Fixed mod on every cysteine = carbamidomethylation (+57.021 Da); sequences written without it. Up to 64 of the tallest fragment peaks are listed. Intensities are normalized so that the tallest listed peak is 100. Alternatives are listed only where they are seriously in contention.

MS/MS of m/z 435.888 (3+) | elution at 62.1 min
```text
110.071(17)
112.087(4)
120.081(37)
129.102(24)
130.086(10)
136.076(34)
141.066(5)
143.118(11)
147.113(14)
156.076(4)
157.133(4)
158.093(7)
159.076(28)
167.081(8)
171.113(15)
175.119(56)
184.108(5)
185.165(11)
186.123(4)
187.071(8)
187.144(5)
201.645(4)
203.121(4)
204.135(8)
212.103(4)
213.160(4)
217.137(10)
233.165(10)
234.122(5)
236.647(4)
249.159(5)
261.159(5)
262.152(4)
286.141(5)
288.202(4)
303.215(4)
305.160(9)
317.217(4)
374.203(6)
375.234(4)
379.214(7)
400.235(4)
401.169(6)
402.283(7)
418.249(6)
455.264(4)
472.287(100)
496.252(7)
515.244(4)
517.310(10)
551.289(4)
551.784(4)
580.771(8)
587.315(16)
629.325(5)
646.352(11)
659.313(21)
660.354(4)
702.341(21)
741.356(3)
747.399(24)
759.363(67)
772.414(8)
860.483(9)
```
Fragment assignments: [(175.119, "y(1) +R"), (303.215, "y(2) +K"), (402.283, "y(3) +V"), (201.645, "y(3)^2"), (517.310, "y(4) +D"), (646.352, "y(5) +E"), (747.399, "y(6) +T"), (374.203, "y(6)^2"), (860.483, "y(7) +L"), (187.071, "b(2) +DA"), (158.093, "y(1)-NH3"), (629.325, "y(5)-NH3"), (551.289, "y(9)-H2O^2"), (551.784, "y(9)-NH3^2"), (159.076, "a(2)"), (112.087, "immonium R-NH3")]
Peptide: DAQMLTEDVKR
ID confidence: confident
Competing matches: n/a
PTMs: none | Share of listed intensity explained: 25% | Bond coverage: 8 of 10 | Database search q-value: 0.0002 | Observed mass: 1304.642 Da
Likely interfering peptide: LGDDPLSR/2 at m/z 436.73, with b(2) 171.113, y(2) 262.152, b(3) 286.141, y(3) 375.234, b(4) 401.169, y(4) 472.287, y(5) 587.315, y(6) 702.341, y(7) 759.363

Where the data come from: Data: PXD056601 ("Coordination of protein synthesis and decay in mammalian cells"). The analysed material came from Mus musculus. Proteolysis: trypsin. Fragmentation was carried out by HCD, with Orbitrap Exploris 480 as the instrument.